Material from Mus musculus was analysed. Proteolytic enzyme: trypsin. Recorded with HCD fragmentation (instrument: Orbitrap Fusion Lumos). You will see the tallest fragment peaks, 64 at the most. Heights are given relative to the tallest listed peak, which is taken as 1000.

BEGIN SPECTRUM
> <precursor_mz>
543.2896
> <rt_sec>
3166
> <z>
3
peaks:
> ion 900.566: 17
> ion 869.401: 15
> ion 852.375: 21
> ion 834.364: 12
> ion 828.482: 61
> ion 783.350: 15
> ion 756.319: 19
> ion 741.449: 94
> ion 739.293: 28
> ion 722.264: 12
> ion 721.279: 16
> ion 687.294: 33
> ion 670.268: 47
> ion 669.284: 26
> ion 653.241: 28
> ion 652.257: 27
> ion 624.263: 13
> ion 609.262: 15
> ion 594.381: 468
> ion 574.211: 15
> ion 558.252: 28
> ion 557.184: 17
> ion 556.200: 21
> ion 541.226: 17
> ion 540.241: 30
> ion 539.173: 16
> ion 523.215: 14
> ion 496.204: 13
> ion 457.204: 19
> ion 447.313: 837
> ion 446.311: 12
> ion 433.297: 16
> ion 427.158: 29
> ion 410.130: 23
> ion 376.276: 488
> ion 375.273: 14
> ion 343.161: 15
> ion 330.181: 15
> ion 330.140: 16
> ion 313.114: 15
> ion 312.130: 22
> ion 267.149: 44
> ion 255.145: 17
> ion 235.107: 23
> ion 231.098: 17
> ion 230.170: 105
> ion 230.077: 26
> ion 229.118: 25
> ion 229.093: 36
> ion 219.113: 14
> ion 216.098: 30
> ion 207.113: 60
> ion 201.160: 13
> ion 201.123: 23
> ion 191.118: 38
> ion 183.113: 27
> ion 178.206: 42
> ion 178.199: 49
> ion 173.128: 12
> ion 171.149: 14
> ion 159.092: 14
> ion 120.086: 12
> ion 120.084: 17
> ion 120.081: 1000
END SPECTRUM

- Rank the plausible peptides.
  - LDNNTELSFFAK[TMT6plex] (0.99)

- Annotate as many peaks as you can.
  m/z 120.081: imm F
m/z 191.118: internal FA-CO
m/z 201.123: a2
m/z 207.113: internal SF-CO
m/z 216.098: internal NT
m/z 219.113: internal FA
m/z 229.093: internal NN
m/z 229.118: b2
m/z 230.077: internal DN
m/z 230.170: intact tag
m/z 231.098: internal TE
m/z 235.107: internal SF
m/z 312.130: internal NNT-H2O
m/z 330.140: internal NNT
m/z 343.161: b3
m/z 376.276: y1
m/z 447.313: y2
m/z 457.204: b4
m/z 540.241: b5-H2O
m/z 541.226: b5-NH3
m/z 558.252: b5
m/z 594.381: y3
m/z 669.284: b6-H2O
m/z 670.268: b6-NH3
m/z 687.294: b6
m/z 741.449: y4
m/z 783.350: b7-NH3
m/z 828.482: y5
m/z 869.401: b8-H2O

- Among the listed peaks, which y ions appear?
  y1, y2, y3, y4 and y5.

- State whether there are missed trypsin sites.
  There are none.